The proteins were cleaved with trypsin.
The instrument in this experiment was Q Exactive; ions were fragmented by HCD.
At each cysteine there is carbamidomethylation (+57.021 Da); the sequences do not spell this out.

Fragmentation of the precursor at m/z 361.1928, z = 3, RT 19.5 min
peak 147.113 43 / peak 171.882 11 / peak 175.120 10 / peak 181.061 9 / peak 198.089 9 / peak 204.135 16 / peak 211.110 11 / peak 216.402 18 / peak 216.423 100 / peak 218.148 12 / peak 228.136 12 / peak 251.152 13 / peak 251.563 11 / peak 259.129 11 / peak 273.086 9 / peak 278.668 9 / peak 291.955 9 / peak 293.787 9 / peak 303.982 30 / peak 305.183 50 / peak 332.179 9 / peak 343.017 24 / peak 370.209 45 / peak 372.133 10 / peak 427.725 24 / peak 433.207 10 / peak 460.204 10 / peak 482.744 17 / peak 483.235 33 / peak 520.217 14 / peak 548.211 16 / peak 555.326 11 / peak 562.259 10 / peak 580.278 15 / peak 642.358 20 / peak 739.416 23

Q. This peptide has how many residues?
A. 10 residues long.

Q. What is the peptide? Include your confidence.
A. VQDPSHISAK (confident, 99%)

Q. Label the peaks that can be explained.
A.
y1: 147.113
b2-NH3: 211.110
y2: 218.148
b2: 228.136
int. HI: 251.152
y3: 305.183
y7(2+): 370.209
y8(2+): 427.725
y9-H2O(2+): 482.744
y9-NH3(2+): 483.235
y5: 555.326
y6: 642.358
y7: 739.416

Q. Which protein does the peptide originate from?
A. Partitioning defective 3 homolog (PARD3, A0A3Q1M590), residues 1314 to 1323.

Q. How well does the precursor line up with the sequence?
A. The deviation from the calculated m/z of 361.1927 is +0.2 ppm.